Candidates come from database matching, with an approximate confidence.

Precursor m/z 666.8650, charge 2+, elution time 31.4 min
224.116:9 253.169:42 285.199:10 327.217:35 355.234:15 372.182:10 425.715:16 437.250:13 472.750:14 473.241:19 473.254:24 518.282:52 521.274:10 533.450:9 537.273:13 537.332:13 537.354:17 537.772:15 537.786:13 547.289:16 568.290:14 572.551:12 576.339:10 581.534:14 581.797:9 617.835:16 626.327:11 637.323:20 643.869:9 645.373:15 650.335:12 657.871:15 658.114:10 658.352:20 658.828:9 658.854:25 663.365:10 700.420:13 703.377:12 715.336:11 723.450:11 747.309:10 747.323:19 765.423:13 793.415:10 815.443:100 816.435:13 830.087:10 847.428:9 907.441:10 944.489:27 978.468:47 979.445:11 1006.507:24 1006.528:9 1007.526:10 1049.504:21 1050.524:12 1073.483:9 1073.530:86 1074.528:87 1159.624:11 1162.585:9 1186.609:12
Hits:
* (+57.02)-LRPIYDEELK [toss-up, 50%]
* none of these [toss-up, 50%]
Observed mass: 1331.715 Da
Ion assignments:
y4: 518.282
y8: 1006.507
y9 2+: 581.797
b2: 327.217
b4: 537.354
b5: 700.420
b6: 815.443
b7: 944.489
b7 2+: 472.750
b8: 1073.530
b8 2+: 537.273
b9: 1186.609
p-NH3 2+: 658.352
internal PIYDEE: 747.323
b8 2+ M+1: 537.772
p-NH3 2+ M+1: 658.854
b8 M+1: 1074.528

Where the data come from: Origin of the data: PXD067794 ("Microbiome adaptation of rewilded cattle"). The sample was sourced from Bos taurus. Sample details: material: feces; setting: rewilded free-ranging herd, forest and coastal foraging; extract: microbial cell protein, in-gel tryptic digest. The proteins underwent trypsin digestion. Instrument for these spectra: timsTOF Pro.